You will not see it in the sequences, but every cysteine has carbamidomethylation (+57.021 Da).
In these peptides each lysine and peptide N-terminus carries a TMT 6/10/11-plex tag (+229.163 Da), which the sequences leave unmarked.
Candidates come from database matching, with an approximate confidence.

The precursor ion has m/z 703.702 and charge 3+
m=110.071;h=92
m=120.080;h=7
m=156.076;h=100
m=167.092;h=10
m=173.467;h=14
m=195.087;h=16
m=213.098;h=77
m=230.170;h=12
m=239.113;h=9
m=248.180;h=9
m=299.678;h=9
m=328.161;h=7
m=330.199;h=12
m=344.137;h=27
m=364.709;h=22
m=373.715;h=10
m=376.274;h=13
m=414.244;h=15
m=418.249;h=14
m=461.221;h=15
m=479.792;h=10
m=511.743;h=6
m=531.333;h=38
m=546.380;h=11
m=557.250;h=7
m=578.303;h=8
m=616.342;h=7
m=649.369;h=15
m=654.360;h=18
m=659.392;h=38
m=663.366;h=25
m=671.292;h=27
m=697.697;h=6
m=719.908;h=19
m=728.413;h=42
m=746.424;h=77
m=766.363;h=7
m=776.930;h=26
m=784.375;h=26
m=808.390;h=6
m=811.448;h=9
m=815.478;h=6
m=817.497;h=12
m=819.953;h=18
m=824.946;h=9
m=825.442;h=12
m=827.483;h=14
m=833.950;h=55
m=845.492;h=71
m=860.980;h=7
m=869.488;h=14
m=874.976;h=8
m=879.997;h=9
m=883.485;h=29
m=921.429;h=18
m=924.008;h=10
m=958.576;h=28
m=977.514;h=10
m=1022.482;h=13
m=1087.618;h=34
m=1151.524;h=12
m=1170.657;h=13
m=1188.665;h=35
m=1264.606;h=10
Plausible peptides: {"STLQSVIETHINNVMGH": 0.99}
Modifications: only the fixed ones
Bonds covered: 15 of 16
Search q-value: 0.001
From protein: Beta-xylanase (CTHT_0050050, G0SBF1)
Location: 121-137
Species: Chaetomium thermophilum
Precursor neutral mass: 2108.084 Da
Peptide ends: one end was not made by the enzyme
What each peak is: 156.076 [y1], 110.071 [H immonium], 213.098 [y2], 746.424 [b5], 845.492 [b6], 833.950 [b13 2+], 728.413 [b5-H2O], 659.392 [b4], 531.333 [b3], 1188.665 [b9], 1087.618 [b8], 883.485 [b14 2+], 958.576 [b7], 344.137 [y3], 671.292 [y6], 776.930 [b12 2+], 784.375 [y7], 663.366 [b10 2+], 719.908 [b11 2+], 654.360 [b10-H2O 2+], 921.429 [y8], 195.087 [y2-H2O], 461.221 [y8 2+], 827.483 [b6-H2O], 418.249 [b2], 1022.482 [y9], 1170.657 [b9-H2O], 817.497 [a6], 230.170 [tag ion], 1151.524 [y10], 825.442 [b13-NH3 2+], 977.514 [b16 2+], 1264.606 [y11], 824.946 [b13-H2O 2+], 239.113 [internal TH], 874.976 [b14-NH3 2+], 328.161 [internal NNV], 557.250 [y5], 511.743 [y9 2+], 697.697 [parent-H2O 3+]

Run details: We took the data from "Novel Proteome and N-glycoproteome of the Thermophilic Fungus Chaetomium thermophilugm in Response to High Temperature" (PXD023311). Sampled organism(s): Thermochaetoides thermophila. Conditions of this sample: strain: CGMCC 3.17990; material: mycelium; medium: CCM medium; time: 3 days growth; temperature: 30, 50 and 55 °C mixed in one TMT set; fraction: 1. Enzyme used for proteolysis: trypsin. These are HCD spectra acquired on Q Exactive Plus.